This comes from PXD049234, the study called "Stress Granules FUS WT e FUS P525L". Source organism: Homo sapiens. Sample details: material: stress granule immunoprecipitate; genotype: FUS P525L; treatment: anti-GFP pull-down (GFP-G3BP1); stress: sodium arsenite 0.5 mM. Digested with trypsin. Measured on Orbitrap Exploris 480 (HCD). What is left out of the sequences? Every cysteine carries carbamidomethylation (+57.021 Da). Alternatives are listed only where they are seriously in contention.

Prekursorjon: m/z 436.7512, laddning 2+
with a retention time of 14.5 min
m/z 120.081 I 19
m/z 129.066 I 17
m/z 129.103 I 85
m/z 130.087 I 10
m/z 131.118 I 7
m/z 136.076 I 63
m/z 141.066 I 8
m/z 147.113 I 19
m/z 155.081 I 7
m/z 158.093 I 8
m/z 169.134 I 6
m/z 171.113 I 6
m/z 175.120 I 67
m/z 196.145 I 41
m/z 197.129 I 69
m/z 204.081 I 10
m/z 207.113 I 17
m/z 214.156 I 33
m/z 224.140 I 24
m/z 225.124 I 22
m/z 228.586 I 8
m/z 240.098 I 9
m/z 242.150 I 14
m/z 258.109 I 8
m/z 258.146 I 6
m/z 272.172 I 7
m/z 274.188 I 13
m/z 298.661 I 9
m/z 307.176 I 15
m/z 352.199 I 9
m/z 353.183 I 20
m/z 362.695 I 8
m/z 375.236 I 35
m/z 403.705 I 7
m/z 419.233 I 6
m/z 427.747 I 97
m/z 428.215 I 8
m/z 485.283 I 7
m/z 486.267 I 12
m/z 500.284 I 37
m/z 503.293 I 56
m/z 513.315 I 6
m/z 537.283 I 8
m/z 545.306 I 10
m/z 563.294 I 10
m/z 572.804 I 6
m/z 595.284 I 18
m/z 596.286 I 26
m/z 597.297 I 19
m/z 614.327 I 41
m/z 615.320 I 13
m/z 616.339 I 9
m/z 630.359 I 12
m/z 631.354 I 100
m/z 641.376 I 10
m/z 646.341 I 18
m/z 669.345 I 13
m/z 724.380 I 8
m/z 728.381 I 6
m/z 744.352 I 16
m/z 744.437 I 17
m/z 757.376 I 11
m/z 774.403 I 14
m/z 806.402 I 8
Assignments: y1 (175.120), y2 (274.188), y3 (375.236), y4 (503.293), y5 (631.354), y6 (744.437), b2 (242.150), y1-17 (158.093), y4-18 (485.283), y4-17 (486.267), y5-17 (614.327), y5-18^2 (307.176), b2-18 (224.140), b2-17 (225.124), b3-18 (352.199), b3-17 (353.183), a2 (214.156), precursor-18^2 (427.747)
Top candidate: QLQQTVR [secure]
Mods: none
Molecular formula: C36H65N13O12
Calculated monoisotopic mass: 871.4876 Da
Bond coverage: 6 of 6
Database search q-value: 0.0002
Source protein: Pericentrin (PCNT, O95613)
Position in protein: 2933-2939
Organism: Homo sapiens